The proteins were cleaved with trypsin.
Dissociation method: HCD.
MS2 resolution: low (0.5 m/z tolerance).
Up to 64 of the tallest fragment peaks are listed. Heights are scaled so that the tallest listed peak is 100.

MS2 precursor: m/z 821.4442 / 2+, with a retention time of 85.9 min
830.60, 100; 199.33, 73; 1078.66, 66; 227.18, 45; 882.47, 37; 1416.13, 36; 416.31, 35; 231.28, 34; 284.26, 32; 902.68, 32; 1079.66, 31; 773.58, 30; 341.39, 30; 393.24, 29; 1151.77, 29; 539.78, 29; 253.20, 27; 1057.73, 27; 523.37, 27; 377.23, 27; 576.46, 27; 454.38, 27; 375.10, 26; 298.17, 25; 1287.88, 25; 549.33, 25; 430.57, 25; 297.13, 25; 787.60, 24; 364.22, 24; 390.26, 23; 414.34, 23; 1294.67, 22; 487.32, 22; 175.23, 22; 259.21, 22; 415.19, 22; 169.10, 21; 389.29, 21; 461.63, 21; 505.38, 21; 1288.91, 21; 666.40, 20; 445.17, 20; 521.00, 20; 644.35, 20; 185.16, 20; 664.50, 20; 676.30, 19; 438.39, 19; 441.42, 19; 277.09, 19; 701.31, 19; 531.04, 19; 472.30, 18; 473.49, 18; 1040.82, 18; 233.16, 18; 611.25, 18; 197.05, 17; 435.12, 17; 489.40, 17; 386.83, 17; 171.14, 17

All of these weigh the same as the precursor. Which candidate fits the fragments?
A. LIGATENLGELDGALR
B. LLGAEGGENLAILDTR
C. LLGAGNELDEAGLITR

Choice A, LIGATENLGELDGALR. In terms of matched b and y ions, the counts are 12 for A, 6 for B and 7 for C.

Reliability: 0.99
Peak assignments:
mz,ion
830.60,y8+
199.33,a2+
227.18,b2+
1416.13,y14+
416.31,y4+
284.26,b3+
773.58,y7+
341.39,y3-H2O+
1057.73,y10+
1287.88,y12+
175.23,y1+
1288.91,y12+ isotope
644.35,y6+ or y12++
438.39,b5-H2O+